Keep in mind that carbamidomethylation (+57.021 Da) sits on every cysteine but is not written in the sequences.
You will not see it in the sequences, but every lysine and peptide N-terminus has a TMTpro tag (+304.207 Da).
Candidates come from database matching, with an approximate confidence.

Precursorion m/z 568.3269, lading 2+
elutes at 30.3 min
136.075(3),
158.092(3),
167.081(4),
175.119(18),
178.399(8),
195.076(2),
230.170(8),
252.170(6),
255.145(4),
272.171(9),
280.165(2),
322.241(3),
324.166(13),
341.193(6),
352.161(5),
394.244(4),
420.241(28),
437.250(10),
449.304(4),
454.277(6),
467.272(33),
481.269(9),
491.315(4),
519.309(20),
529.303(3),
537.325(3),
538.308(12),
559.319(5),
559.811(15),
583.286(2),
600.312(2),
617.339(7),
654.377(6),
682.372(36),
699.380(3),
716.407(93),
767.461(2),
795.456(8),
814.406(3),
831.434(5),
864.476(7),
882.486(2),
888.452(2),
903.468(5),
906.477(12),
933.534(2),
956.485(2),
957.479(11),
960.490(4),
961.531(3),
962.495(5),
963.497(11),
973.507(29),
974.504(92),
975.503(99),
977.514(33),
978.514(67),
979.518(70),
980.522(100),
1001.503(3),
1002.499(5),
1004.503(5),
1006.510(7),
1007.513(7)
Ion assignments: 136.075 -> immonium Y | 158.092 -> y1-NH3 | 175.119 -> y1 | 255.145 -> y2-NH3 | 272.171 -> y2 | 280.165 -> int. LS(-18.01)P | 324.166 -> y3-NH3 | 341.193 -> y3 | 420.241 -> b1 | 437.250 -> y4-NH3 | 454.277 -> y4 | 491.315 -> a2 | 519.309 -> b2 | 559.319 -> parent-H2O²⁺ | 559.811 -> parent-NH3²⁺ | 600.312 -> y5-NH3 | 617.339 -> y5 | 654.377 -> a3 | 682.372 -> b3 | 699.380 -> y6-NH3 | 716.407 -> y6 | 767.461 -> a4 | 795.456 -> b4 | 864.476 -> b5 | 933.534 -> a6 | 961.531 -> b6
Hits:
#1 DVYLS(-18.01)PR | highly likely
Formula: C46[13C]7H83N11[15N]2O14 | Calculated monoisotopic mass: 1134.6358 Da

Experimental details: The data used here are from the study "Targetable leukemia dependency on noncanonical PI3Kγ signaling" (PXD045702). Source species: Homo sapiens. Urea lysis, reduction/alkylation, LysC/trypsin digestion, TMTpro-18plex labelling, Fe-NTA phosphopeptide enrichment (mini-phos), StageTip desalting; nanoLC on Accucore C18 column, Orbitrap Fusion Lumos with FAIMSpro, high-resolution MS2. Sample conditions: extract: phosphopeptide enrichment (Fe-NTA). The peptides come from proteins digested with trypsin. Acquired on Orbitrap Fusion Lumos with HCD.